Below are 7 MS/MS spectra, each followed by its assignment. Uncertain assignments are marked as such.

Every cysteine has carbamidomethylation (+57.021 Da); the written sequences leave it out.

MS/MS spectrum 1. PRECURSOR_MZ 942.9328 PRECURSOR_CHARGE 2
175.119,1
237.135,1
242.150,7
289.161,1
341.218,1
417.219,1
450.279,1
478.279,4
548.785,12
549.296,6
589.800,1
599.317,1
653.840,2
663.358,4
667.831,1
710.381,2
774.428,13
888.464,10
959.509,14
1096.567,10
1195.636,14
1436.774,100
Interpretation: no confident match

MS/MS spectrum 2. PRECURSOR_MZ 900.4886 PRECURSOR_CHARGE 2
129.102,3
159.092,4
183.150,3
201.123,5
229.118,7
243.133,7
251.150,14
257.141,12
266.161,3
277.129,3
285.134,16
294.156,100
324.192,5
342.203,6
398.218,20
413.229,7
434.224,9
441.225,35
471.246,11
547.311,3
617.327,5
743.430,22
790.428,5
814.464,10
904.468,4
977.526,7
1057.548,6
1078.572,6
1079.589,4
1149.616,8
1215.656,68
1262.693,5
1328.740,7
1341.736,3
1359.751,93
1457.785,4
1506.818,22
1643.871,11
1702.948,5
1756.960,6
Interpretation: not identified

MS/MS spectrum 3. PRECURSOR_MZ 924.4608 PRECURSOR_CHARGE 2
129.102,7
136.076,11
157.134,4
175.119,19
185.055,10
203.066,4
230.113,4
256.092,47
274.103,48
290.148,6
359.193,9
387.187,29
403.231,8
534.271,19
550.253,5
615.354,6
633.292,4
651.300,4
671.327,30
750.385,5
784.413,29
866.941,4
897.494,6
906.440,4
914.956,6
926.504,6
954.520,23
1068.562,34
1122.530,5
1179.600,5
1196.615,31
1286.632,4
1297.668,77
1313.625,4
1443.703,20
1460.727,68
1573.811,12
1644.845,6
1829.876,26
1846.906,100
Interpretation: none found

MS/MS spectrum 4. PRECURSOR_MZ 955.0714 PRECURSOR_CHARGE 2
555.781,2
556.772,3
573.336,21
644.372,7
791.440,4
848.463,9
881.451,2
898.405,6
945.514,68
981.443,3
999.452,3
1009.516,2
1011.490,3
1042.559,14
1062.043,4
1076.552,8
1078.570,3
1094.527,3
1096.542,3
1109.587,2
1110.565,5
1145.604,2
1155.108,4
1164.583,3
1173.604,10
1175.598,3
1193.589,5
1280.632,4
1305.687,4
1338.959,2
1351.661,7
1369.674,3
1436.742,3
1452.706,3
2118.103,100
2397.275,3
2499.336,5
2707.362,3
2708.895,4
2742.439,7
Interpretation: unknown

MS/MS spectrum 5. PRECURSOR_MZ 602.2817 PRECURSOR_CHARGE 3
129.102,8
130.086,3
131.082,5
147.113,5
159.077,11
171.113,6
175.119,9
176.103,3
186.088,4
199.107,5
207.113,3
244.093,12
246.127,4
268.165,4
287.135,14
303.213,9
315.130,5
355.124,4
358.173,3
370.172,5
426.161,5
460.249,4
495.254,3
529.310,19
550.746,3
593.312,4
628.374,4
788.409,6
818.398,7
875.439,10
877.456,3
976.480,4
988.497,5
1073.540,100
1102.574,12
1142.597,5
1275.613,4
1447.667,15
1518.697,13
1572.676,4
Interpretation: unassigned

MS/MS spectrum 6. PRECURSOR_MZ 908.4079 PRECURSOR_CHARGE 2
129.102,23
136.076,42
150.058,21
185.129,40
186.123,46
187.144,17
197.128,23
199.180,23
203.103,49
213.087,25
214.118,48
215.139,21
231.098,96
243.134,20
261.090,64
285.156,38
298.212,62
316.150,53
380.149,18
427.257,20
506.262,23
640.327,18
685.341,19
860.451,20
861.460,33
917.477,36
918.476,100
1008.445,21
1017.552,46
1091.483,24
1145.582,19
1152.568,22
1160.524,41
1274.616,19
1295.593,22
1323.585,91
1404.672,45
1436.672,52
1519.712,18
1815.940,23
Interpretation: no reliable match

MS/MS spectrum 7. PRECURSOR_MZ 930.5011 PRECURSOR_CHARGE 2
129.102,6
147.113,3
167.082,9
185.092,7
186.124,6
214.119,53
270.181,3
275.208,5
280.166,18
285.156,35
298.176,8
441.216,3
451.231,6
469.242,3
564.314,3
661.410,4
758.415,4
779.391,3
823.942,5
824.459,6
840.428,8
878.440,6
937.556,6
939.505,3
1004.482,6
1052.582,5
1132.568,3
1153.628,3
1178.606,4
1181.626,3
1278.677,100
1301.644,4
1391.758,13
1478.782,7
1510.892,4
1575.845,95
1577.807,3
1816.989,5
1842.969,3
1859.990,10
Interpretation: none found

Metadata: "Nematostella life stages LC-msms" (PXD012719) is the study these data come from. The sample was obtained from Nematostella vectensis. The proteins had been digested by trypsin. Instrument: Q Exactive. Fragment m/z values are singly charged equivalents where a charge could be assigned, and as recorded otherwise.